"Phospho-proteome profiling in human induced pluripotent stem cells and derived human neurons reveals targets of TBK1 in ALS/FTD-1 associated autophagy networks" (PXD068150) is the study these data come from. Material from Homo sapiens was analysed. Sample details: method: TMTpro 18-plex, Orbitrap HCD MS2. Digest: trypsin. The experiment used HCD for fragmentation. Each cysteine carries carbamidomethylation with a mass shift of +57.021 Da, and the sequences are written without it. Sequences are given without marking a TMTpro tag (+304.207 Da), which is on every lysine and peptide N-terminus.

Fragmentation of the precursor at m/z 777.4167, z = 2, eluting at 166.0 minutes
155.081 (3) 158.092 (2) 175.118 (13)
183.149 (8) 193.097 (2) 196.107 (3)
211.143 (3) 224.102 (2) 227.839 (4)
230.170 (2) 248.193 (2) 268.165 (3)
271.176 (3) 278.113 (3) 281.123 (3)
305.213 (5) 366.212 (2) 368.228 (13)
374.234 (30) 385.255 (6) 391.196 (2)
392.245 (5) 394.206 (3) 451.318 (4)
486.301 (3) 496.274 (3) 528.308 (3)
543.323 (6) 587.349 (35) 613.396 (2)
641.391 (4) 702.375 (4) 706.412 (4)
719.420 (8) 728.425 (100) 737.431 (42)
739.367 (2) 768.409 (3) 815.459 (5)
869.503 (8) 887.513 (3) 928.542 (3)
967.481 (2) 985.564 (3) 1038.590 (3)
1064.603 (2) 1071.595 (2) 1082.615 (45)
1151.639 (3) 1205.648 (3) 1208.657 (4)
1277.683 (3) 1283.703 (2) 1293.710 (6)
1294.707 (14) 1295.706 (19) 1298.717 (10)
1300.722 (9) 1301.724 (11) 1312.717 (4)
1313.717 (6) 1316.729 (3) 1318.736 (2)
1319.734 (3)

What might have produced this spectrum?
S[Phospho]PGLLDTTPIR 0.99

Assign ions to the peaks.
728.43 is p-H3PO4^2+ | 1082.62 is y10 | 587.35 is y5 | 175.12 is y1 | 368.23 is y3-NH3 | 183.15 is internal-PI-CO | 869.50 is b6-H3PO4 | 385.26 is y3 | 815.46 is y7 | 305.21 is tag ion | 702.38 is y6 | 641.39 is b4-H3PO4 | 768.41 is p-H2O^2+ | 486.30 is y4 | 268.17 is internal-PGL | 211.14 is internal-PI | 985.56 is y9 | 155.08 is internal-PG | 496.27 is internal-PGLLD | 528.31 is b3-H3PO4 | 928.54 is y8 | 271.18 is y2-NH3 | 739.37 is b4 | 1064.60 is y10-H2O | 1071.60 is b8-H3PO4 | 967.48 is b6 | 158.09 is y1-NH3

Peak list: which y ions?
y1, y3, y4, y5, y6, y7, y8, y9 and y10.

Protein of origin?
Structure-specific endonuclease subunit SLX4 (SLX4, Q8IY92), residues 1469 to 1479.

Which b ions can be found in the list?
b4 and b6.